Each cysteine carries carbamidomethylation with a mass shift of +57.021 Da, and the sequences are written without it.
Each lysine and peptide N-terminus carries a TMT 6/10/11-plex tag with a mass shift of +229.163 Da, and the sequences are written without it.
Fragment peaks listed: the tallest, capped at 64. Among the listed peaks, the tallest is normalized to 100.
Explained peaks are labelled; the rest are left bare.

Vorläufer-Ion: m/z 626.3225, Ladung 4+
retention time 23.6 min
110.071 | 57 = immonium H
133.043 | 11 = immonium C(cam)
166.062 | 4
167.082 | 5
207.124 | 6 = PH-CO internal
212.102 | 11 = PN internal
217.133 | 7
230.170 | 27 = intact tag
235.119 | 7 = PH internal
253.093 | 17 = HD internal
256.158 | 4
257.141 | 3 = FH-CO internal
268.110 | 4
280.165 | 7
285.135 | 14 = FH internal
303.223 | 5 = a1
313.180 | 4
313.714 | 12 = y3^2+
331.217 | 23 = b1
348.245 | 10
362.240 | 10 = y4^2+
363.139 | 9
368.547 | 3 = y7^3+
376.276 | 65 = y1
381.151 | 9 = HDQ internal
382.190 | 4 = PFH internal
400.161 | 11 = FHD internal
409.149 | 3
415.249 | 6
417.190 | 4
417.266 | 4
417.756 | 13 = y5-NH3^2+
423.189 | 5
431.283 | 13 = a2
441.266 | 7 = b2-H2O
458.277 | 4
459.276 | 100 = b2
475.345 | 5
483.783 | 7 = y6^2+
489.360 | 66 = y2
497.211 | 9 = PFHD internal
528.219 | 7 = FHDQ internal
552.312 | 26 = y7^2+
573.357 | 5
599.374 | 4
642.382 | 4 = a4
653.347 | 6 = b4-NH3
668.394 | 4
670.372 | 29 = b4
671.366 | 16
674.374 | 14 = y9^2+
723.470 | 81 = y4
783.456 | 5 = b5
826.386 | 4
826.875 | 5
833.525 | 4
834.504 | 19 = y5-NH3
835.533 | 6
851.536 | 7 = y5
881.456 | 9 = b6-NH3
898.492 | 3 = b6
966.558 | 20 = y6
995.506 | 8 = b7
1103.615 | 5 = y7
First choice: TQPNLDN(-nh3)CPFHDQPHLK
Confidence: medium, 80%

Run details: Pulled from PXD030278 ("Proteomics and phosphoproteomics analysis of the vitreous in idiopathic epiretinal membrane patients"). Derived from Homo sapiens. Digestion protease: trypsin. Acquisition details: instrument Orbitrap Exploris 480, fragmentation HCD.